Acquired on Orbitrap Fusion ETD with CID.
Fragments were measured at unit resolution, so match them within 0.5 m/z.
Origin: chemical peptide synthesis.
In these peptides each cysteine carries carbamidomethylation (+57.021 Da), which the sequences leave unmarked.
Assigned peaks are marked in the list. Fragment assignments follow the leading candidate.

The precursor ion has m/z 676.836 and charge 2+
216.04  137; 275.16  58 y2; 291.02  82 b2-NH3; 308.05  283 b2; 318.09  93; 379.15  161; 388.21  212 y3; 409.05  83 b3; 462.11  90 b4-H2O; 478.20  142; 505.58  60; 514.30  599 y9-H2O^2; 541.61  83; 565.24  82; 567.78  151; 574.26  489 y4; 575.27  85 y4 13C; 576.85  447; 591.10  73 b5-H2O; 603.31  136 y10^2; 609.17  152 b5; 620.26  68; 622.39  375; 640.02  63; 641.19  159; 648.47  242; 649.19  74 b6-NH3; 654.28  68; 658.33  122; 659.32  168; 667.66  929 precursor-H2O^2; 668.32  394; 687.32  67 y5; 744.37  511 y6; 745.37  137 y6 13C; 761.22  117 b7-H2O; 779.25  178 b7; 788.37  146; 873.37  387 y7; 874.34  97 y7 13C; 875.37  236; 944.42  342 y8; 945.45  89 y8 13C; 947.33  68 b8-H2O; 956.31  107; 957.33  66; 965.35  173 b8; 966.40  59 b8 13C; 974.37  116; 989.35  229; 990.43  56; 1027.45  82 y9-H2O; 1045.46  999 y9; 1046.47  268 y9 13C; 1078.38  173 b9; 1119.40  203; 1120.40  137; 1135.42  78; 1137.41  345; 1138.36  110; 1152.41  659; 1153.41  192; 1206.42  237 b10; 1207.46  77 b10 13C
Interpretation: FCTAEGLWLQK (very high)
Mods: only the fixed ones
Share of listed intensity explained: 57%
Backbone bonds with an ion: 10 of 10
Observed mass: 1351.657 Da